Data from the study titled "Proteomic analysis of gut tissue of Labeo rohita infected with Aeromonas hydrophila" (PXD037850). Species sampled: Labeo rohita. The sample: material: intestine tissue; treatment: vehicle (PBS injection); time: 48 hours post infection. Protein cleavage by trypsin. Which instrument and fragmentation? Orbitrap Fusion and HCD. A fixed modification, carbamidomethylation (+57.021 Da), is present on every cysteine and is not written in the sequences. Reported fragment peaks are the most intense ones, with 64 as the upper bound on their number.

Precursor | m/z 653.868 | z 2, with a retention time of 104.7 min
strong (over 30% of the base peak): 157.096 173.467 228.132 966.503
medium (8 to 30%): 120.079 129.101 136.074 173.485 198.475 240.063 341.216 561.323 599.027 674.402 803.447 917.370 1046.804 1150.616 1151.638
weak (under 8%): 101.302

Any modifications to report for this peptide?
Yes. Modification entry: carbamylation on the N-terminus.

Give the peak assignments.
561.323 is y5; 674.402 is y6 +I; 803.447 is y7 +E; 966.503 is y8 +Y; 1150.616 is y10 +AL; 157.096 is b1 +[Carbamyl]-L; 228.132 is b2 +A; 341.216 is b3 +L; 129.101 is a1; 136.074 is immonium Y

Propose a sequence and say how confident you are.
[Carbamyl]-LALYEILEATK
Estimated confidence: 0.85

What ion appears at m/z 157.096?
Assignment for m/z 157.096: b1, i.e. the first residue (L), charge 1+.